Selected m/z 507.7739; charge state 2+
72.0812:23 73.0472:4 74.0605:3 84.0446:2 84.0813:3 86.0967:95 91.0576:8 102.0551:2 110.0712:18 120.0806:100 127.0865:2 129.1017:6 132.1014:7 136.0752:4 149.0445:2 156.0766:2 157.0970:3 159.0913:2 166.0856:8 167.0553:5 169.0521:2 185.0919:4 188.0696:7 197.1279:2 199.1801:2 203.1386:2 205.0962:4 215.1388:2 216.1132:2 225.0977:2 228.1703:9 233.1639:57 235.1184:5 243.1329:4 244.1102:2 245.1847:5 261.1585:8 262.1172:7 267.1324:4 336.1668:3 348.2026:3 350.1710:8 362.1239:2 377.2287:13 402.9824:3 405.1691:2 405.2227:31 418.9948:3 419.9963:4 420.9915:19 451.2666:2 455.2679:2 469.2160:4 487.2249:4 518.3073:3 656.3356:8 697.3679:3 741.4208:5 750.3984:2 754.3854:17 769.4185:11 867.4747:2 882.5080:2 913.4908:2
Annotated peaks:
- L/I immonium, 86.10
- H immonium, 110.07
- F immonium, 120.08
- int. PS-CO, 157.10
- y1, 166.09
- int. PS, 185.09
- a2, 233.16
- int. HP, 235.12
- b2, 261.16
- int. PLH, 348.20
- y3, 350.17
- int. GPLH, 405.22
- y4-H2O, 469.22
- y4, 487.22
- y6, 697.37
- y7, 754.39
- y8, 867.47
Leading candidate: FLGPLHPSF
How sure: firm, 99%
Competing matches: none close
Molecular formula: C51H71N11O11
Precursor error: -0.2 ppm
Cleavages seen: 6 of 8
Protein match: Patatin-like phospholipase domain-containing protein 2 (PNPLA2, Q96AD5)
Protein positions: 80-88
Species: Homo sapiens
Measured neutral mass: 1013.533 Da
Order not fixed by the main ion series: P4-L5, P7-S8

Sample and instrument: The sample was obtained from Homo sapiens. Sample details: material: kidney tumour tissue; clinical group: renal cell carcinoma; extract: HLA class I immunopeptides (W6/32 immunoprecipitation); fraction: 6. Enzyme field: none; sample not digested. Analysis was carried out on Q Exactive HF.